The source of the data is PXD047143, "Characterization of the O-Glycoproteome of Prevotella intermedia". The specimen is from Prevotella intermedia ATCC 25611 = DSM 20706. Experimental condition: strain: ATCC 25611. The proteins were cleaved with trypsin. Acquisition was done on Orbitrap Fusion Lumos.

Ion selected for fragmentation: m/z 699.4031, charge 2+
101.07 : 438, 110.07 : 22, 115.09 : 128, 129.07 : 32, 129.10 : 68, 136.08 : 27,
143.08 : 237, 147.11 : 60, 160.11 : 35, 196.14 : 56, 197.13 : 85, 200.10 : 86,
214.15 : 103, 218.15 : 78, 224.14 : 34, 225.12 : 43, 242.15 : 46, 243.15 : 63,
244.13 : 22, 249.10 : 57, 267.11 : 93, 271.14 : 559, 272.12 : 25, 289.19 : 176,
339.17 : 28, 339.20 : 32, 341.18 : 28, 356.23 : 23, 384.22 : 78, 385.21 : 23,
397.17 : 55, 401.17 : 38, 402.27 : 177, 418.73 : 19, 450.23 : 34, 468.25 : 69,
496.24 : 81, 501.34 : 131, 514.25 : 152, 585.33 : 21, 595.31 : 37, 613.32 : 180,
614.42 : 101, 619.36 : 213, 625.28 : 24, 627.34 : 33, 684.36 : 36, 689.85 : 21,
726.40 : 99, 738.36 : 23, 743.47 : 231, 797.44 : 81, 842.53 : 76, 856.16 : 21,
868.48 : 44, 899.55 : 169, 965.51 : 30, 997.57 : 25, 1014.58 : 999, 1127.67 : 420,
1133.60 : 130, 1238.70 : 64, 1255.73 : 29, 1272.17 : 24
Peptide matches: {"AAQLDGVELVIAAK": "firm"}
Modifications: none; Molecular formula: C62H108N16O20; Precursor error: -0.7 ppm; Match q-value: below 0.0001
Marked peaks:
mz,ion
101.07,Imm-Q
115.09,a(2)
129.10,y(1)-H2O
143.08,b(2)
147.11,y(1)
200.10,int. AQ
214.15,int. QL-CO
218.15,y(2)
242.15,int. QL
243.15,a(3)
271.14,b(3)
272.12,int. DGV
289.19,y(3)
356.23,a(4)
384.22,b(4)
385.21,int. LDGV
401.17,int. DGVE
402.27,y(4)
501.34,y(5)
614.42,y(6)
619.36,y(12)-H2O 2+
743.47,y(7)
842.53,y(8)
899.55,y(9)
1014.58,y(10)
1127.67,y(11)
1238.70,y(12)-NH3
1255.73,y(12)